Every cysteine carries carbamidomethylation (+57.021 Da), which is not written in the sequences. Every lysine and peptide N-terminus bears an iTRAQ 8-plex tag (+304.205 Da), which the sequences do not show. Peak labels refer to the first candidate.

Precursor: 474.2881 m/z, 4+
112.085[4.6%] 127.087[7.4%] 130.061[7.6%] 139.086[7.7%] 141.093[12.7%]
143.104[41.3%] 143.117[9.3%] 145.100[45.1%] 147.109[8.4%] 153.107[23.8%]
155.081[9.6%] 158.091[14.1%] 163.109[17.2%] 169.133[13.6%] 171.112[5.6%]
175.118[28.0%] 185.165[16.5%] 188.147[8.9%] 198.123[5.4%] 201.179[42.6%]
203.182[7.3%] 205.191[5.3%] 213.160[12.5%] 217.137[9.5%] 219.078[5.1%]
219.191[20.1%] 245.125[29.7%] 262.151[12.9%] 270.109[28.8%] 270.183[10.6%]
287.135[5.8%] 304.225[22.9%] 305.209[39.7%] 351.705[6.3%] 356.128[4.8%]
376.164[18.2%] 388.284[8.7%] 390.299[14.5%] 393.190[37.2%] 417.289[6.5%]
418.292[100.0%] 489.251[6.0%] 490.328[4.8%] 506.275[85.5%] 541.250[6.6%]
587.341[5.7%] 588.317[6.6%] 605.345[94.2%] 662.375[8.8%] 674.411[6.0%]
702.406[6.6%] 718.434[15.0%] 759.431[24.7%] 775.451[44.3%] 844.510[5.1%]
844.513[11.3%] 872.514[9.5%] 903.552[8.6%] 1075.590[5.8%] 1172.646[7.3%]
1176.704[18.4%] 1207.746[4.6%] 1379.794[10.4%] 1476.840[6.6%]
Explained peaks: 175.118 y1 +R, 262.151 y2 +S, 393.190 y3 +M, 506.275 y4 +L, 605.345 y5 +V, 718.434 y6 +L, 775.451 y7 +G, 1207.746 y8 +K, 1379.794 y10 +GD, 1476.840 y11 +P, 418.292 b1 +L, 1176.704 b6, 158.091 y1-NH3, 245.125 y2-NH3, 376.164 y3-NH3, 489.251 y4-NH3, 587.341 y5-H2O, 588.317 y5-NH3, 390.299 a1, 127.087 PG-CO internal, 143.117 GL-CO internal, 155.081 PG internal, 171.112 GL internal, 185.165 LV-CO internal, 213.160 LV internal, 219.078 MS internal, 270.109 PGD internal, 270.183 GLV internal, 490.328 KG internal, 662.375 GDKG internal, 702.406 PGDK internal, 759.431 PGDKG internal, 872.514 PGDKGL internal, 112.085 R-NH3 immonium, 305.209 intact tag
Proposed peptides: {"LPGDKGLVLMSR": 0.99}
Elemental formula: C70[13C]14H148N22[15N]2O22S | Precursor mass error: -5.2 ppm | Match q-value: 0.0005 | From protein: Calnexin (Canx, P35564) | Protein positions: 115-126 | Taxon: Mus musculus | Order not shown by the fragments: G3-D4

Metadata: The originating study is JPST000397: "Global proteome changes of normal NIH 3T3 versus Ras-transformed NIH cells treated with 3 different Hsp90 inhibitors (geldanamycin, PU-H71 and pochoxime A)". Material from Mus musculus was analysed. Sample conditions: material: cultured fibroblast cells; time: 24 h treatment; medium: DMEM with 10% fetal bovine serum; mixed in run: normal NIH-3T3 and Ras-transformed NIH-3T3 cells treated with vehicle (DMSO), geldanamycin, PU-H71 or pochoxime A. Proteolytic enzyme: trypsin. The instrument was TripleTOF 5600.